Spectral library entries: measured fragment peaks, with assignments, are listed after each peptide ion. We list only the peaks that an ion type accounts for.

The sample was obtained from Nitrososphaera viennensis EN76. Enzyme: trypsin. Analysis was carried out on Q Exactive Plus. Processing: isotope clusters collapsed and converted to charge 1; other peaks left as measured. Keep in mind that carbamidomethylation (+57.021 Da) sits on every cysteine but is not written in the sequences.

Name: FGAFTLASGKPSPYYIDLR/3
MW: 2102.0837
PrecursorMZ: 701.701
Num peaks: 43
157.0970 19 int. PS-CO
175.1190 48 y1
177.1017 67 a2
185.0924 22 int. PS
185.1280 17 int. LA
186.1235 190 int. GK
187.1439 52 int. TL-CO
191.1177 23 int. AF-CO
205.0971 413 b2
215.1388 50 int. TL
219.1127 19 int. AF
221.1282 10 int. FT-CO
231.1127 68 int. FT-H2O
233.1278 22 int. PY-CO
249.1229 41 int. FT
261.1236 19 int. PY
273.1559 106 int. SGK
276.1339 288 b3
286.1760 22 int. TLA
288.2029 509 y2
302.1503 20 int. AFT-H2O
320.1601 16 int. AFT
344.1950 99 int. ASGK
377.1811 58 int. GAFT
403.2307 28 y3
506.2405 24 b5-H2O
516.3129 16 y4
619.3229 19 b6-H2O
679.3781 75 y5
690.3622 10 b7-H2O
842.4404 30 y6
939.4942 212 y7
1026.5242 55 y8
1105.5577 13 y9-H2O
1123.5787 999 y9
1308.7032 37 y11
1395.7271 75 y12
1466.7657 128 y13
1579.8427 93 y14
1680.9030 125 y15
1827.9695 52 y16
1898.9901 14 y17
1956.0297 37 y18
Reliability: secure, 99%

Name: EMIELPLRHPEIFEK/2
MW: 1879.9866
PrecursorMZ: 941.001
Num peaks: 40
130.0861 41 y1-NH3
147.1126 96 y1
227.1024 45 int. PE
233.0952 117 a2
243.0804 12 b2-H2O
243.1335 116 int. IE
249.1219 12 int. FE-CO
258.1446 60 y2-H2O
261.0905 280 b2
276.1546 84 y2
277.1187 12 int. FE
340.1861 46 int. ELP
356.1631 107 b3-H2O
374.1736 109 b3
423.2232 243 y3
475.2213 18 a4
485.2031 28 b4-H2O
487.2577 26 int. MIEL
503.2170 208 b4
536.3072 107 y4
588.3044 15 a5
616.2987 67 b5
762.4031 184 y6
810.9579 14 y13(2+)
881.4556 12 y7-H2O
899.4647 29 y7
982.5382 118 b8
1055.5588 14 y8
1102.5723 10 b9-NH3
1119.5985 355 b9
1247.6926 66 y10-H2O
1265.7008 491 y10
1345.6935 328 b11
1378.7823 110 y11
1430.7814 64 a12
1458.7791 198 b12
1507.8254 89 y12
1605.8385 107 b13
1734.8871 93 b14
1880.9932 999 p
Reliability: secure, 99%

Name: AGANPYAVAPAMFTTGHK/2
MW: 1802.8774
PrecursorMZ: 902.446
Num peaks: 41
129.0661 66 b2
136.0754 26 imm. Y
147.1131 18 y1
169.0970 15 int. AP
186.0879 106 int. AN
200.1031 89 b3
233.1283 192 int. PY-CO
243.1084 83 int. GAN
261.1239 140 int. PY
266.1607 13 y2-H2O
284.1703 28 y2
286.1502 24 a4
314.1451 175 b4
332.1605 389 int. PYA
340.1626 25 int. GANP
341.1943 31 y3
394.1728 164 b5-NH3
411.1983 69 b5
431.2294 129 int. PYAV
442.2408 83 y4
447.2086 16 int. PAMF
502.2660 68 int. PYAVA
543.2877 50 y5
557.2364 179 b6-NH3
574.2655 30 b6
628.2740 138 b7-NH3
645.2978 88 b7
690.3577 65 y6
727.3420 57 b8-NH3
744.3691 57 b8
815.3959 15 b9
821.3923 60 y7
971.4827 26 y9-H2O
989.4875 999 y9
1042.5166 37 y10-H2O
1060.5264 770 y10
1159.5905 455 y11
1230.6281 460 y12
1393.6970 142 y13
1490.7559 136 y14
1491.7472 163 y14 M+1
Reliability: secure, 99%